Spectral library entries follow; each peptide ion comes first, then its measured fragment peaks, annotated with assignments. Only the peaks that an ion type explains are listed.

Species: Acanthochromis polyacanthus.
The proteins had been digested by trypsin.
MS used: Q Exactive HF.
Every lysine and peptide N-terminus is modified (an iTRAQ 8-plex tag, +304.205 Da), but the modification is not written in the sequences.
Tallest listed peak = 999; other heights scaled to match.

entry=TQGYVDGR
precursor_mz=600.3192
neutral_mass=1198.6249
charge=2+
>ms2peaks
[112.087,56] "imm(R-NH3)"
[136.076,78] "imm(Y)"
[158.093,122] "y1-NH3"
[175.119,134] "y1"
[215.114,34] "y2-NH3"
[221.092,17] "int(GY)"
[232.141,999] "y2"
[330.139,24] "y3-NH3"
[347.166,28] "y3"
[406.258,34] "b1"
[516.313,17] "b2-H2O"
[534.316,34] "b2"
[591.331,60] "b3"
[609.296,18] "y5"
[666.320,73] "y6"
[754.399,28] "b4"
[777.351,22] "y7-NH3"
[968.492,108] "b6"
END
Probability: 99%

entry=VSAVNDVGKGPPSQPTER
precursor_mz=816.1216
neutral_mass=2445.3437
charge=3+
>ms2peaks
[101.071,49] "imm(Q)"
[112.087,60] "imm(R-NH3)"
[175.119,755] "y1"
[305.210,454] "whole tag"
[376.282,131] "a1"
[404.278,999] "b1"
[473.300,50] "b2-H2O"
[491.307,154] "b2"
[502.263,443] "y4"
[562.349,276] "b3"
[661.412,180] "b4"
[775.454,42] "b5"
[778.933,107] "y12++"
[814.402,213] "y7"
[890.487,528] "b6"
[911.455,425] "y8"
[968.476,608] "y9"
[989.549,114] "b7"
[1022.031,112] "y17++"
[1046.578,59] "b8"
END
Probability: 99%

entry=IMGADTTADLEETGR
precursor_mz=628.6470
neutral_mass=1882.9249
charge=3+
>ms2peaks
[101.071,149] "int(GA-CO)"
[102.055,99] "imm(E)"
[104.053,130] "imm(M)"
[112.087,91] "imm(R-NH3)"
[129.066,95] "int(GA)"
[145.098,125] "int(TA-CO)"
[158.093,146] "y1-NH3"
[173.091,80] "int(TA)"
[175.120,371] "y1"
[217.082,80] "int(DT)"
[232.140,170] "y2"
[244.092,77] "int(GAD)"
[288.117,84] "int(ADT)"
[305.210,268] "whole tag"
[315.177,999] "y3-H2O"
[375.133,77] "int(MGAD)"
[418.294,685] "b1"
[444.219,216] "y4-H2O"
[462.230,179] "y4"
[549.337,244] "b2"
[573.265,173] "y5-H2O"
[591.268,209] "y5"
[606.357,254] "b3"
[677.389,204] "b4"
[686.342,157] "y6-H2O"
[704.353,123] "y6"
[792.419,274] "b5"
[801.373,130] "y7-H2O"
[819.385,215] "y7"
[872.401,96] "y8-H2O"
[875.457,88] "b6-H2O"
[890.420,87] "y8"
END
Probability: 99%

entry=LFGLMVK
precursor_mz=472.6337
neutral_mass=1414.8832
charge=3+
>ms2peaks
[104.053,416] "imm(M)"
[203.121,143] "int(MV-CO)"
[231.116,32] "int(MV)"
[305.209,196] "whole tag"
[390.298,90] "a1"
[418.294,495] "b1"
[451.315,999] "y1"
[537.366,42] "a2"
[550.383,422] "y2"
[565.361,161] "b2"
[622.383,748] "b3"
[681.426,107] "y3"
[707.477,159] "a4"
[735.468,434] "b4"
[866.508,87] "b5"
END
Probability: 99%

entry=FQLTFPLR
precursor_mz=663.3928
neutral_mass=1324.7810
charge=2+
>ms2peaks
[101.071,63] "imm(Q)"
[112.087,82] "imm(R-NH3)"
[158.092,79] "y1-NH3"
[175.119,999] "y1"
[305.210,205] "whole tag"
[368.229,155] "y3-NH3"
[385.256,98] "y3"
[424.284,54] "a1"
[532.320,61] "y4"
[580.336,93] "b2"
[633.373,142] "y5"
[654.382,81] "precursor-H2O++"
[654.876,160] "precursor-NH3++"
[693.420,62] "b3"
[746.456,83] "y6"
[874.519,129] "y7"
[1021.582,466] "b6-NH3"
[1151.655,93] "b7"
END
Probability: 90%